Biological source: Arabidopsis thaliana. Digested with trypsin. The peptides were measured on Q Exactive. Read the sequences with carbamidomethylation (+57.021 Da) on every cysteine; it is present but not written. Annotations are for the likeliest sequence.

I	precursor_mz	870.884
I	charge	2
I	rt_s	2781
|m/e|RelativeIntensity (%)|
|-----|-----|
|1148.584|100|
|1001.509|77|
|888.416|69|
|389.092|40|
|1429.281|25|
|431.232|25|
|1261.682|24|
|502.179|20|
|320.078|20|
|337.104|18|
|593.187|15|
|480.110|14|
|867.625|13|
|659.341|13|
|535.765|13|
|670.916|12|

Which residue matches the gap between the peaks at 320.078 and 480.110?
Observed difference: 160.032. Matching residue: cysteine (C) with carbamidomethylation. Residue mass: 160.031.

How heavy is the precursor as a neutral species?
1739.753 Da, obtained as 2 × (m/z − 1.00728).

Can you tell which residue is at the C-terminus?
Arginine, symbol R.

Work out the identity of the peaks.
320.078 = b2 | 431.232 = y5 | 480.110 = b3 | 593.187 = b4 | 659.341 = y7 | 888.416 = y9 | 1001.509 = y10 | 1148.584 = y11

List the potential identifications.
(fo)-MCCLFINDLDAGAGR
Estimated confidence: 85%
Other possibilities: something else (prob. 15%)

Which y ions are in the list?
y5, y7, y9, y10 and y11.

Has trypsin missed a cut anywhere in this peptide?
No.

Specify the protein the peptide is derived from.
Ribulose bisphosphate carboxylase/oxygenase activase, chloroplastic (RCA, P10896), residues 222 to 236; it is shared, with other genes numbering 1.